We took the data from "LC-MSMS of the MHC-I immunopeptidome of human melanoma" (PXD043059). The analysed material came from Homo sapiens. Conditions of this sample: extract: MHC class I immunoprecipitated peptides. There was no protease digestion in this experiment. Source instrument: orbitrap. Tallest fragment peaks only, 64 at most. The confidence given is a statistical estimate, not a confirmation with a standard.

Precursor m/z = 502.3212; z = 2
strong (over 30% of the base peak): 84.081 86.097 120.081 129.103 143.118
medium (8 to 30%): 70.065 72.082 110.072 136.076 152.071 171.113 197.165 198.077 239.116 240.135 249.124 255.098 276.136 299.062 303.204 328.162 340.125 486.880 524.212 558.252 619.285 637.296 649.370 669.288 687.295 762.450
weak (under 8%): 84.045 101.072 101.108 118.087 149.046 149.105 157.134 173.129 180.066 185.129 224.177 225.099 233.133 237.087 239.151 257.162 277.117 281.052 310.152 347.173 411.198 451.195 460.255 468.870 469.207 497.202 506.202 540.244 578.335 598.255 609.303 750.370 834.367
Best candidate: KILAFQKGV
Match confidence: almost certain
Chemical formula: C48H82N12O11 | Calculated monoisotopic mass: 1002.6226 Da | Precursor mass error: +5.2 ppm | Matched intensity: 33% | Cleavages seen: 5 of 8 | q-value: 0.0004 | Protein's organism: Homo sapiens | Observed mass: 1002.628 Da | Residues whose order the peaks leave open: K1-I2, F5-Q6, K7-G8
What each peak is: 72.082 (imm V), 84.045 (imm Q-NH3), 84.081 (imm K-NH3), 86.097 (imm L/I), 101.072 (imm Q), 101.108 (a(1)+), 118.087 (y(1)+), 120.081 (imm F), 224.177 (b(2)-H2O+), 303.204 (y(3)+), 347.173 (internal-AFQ), 460.255 (internal-LAFQ), 578.335 (y(5)+), 649.370 (y(6)+), 762.450 (y(7)+)